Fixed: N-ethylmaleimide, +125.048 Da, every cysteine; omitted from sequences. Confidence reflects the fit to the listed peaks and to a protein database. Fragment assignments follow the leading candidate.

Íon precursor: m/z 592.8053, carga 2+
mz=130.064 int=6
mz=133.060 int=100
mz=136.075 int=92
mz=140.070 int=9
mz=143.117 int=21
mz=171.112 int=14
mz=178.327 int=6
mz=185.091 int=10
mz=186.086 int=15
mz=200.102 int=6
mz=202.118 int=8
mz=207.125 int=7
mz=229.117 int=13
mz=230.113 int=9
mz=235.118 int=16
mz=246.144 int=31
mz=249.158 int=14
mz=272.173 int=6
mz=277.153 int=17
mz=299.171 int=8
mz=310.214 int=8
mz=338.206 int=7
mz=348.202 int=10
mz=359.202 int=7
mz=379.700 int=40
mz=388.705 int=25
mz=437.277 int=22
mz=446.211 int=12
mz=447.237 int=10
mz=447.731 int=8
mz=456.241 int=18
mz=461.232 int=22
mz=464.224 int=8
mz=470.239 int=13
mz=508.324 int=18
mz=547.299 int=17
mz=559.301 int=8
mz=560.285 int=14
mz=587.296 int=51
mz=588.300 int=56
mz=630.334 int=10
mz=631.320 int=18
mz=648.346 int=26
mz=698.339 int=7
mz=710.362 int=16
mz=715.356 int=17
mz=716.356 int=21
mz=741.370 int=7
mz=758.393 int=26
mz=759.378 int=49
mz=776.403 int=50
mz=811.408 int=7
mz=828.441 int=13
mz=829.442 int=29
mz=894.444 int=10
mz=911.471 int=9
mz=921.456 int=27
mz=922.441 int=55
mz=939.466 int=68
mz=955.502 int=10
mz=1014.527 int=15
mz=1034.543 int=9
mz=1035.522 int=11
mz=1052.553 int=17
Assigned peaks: 133.060 y1 +N, 246.144 y2 +L, 955.502 y8, 230.113 b2 +QT, 464.224 b4 +PH, 648.346 b6 +LA, 776.403 b7 +Q, 388.705 b7++, 939.466 b8 +Y, 470.239 b8++, 1052.553 b9 +L, 229.117 y2-NH3, 446.211 b4-H2O, 559.301 b5-H2O, 560.285 b5-NH3, 630.334 b6-H2O, 631.320 b6-NH3, 758.393 b7-H2O, 759.378 b7-NH3, 379.700 b7-H2O++, 921.456 b8-H2O, 922.441 b8-NH3, 461.232 b8-H2O++, 1034.543 b9-H2O, 1035.522 b9-NH3, 202.118 a2, 299.171 a3, 911.471 a8, 200.102 internal-AQ, 207.125 internal-PH-CO, 235.118 internal-PH, 249.158 internal-YL-CO, 277.153 internal-YL, 348.202 internal-PHL, 547.299 internal-PHLAQ, 710.362 internal-PHLAQY, 136.075 Y immonium
Putative IDs: {"QTPHLAQYLN": "99%"}
Mods: none
Elemental formula: C53H81N15O16
Calculated mass: 1183.5986 Da
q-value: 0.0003
Peptide ends: one end was not made by the enzyme

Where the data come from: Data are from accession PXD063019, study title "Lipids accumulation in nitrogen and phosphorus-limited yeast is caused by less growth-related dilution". Organisms in this study: Yarrowia lipolytica and Rhodotorula toruloides. The sample: strain: IFO0880; material: cells; method: label-free data-dependent acquisition, Orbitrap Fusion Lumos. Proteolysis was carried out with trypsin. Peptides were fragmented with HCD.